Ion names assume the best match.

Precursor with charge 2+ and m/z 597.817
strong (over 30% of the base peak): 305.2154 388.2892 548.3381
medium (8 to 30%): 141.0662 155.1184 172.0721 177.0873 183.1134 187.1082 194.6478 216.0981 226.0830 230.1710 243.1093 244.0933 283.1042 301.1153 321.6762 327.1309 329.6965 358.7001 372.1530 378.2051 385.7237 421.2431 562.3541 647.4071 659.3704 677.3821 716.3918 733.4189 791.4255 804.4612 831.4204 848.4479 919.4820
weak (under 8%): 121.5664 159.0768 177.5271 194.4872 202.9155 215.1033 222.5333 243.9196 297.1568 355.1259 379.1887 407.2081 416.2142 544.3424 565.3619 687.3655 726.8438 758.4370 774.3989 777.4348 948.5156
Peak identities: 177.0873 y(2) +SA; 243.1093 b(3) +AGN; 372.1530 b(4) +E; 804.4612 b(5) +K[+304.2071]; 919.4820 b(6) +D; 159.0768 y(2)-H2O; 226.0830 b(3)-NH3; 355.1259 b(4)-NH3; 305.2154 intact tag
Rank 1: AGNEK[+304.2071]DVSA (0.80)
Neutral mass: 1193.619 Da

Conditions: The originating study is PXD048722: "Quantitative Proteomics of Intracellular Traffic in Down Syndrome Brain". The sample material stems from Mus musculus. Sample conditions: strain: Ts65Dn x B6C3F1 offspring; material: cerebral cortex synaptic fraction; extract: Triton-insoluble synaptic fraction. The peptides come from proteins digested with trypsin. Instrument: Orbitrap Fusion.